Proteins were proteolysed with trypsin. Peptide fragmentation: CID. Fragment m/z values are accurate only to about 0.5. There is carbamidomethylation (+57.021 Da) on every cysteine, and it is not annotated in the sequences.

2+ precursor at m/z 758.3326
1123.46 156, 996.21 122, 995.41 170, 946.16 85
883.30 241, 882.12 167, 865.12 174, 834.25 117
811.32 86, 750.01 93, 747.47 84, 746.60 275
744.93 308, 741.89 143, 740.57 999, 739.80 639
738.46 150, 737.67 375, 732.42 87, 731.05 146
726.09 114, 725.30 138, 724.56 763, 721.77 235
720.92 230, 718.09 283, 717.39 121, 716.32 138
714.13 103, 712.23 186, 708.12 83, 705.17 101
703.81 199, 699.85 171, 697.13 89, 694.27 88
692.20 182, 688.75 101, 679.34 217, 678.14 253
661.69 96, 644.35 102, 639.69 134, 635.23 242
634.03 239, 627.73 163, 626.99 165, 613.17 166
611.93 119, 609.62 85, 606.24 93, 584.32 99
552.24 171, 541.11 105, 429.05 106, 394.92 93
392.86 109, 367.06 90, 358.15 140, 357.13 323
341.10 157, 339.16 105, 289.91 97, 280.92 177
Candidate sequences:
- NM(+15.99)MQIQSDNQYK: 0.60
- NMM(+15.99)QIQSDNQYK: 0.30
Precursor neutral mass: 1514.651 Da
Identified fragments (best match):
- b5, 634.03
- y4, 552.24
- y8, 995.41
- y7, 882.12
- y10^2, 627.73
- y9, 1123.46
- b3, 392.86
- a5, 606.24
- b8-H2O, 946.16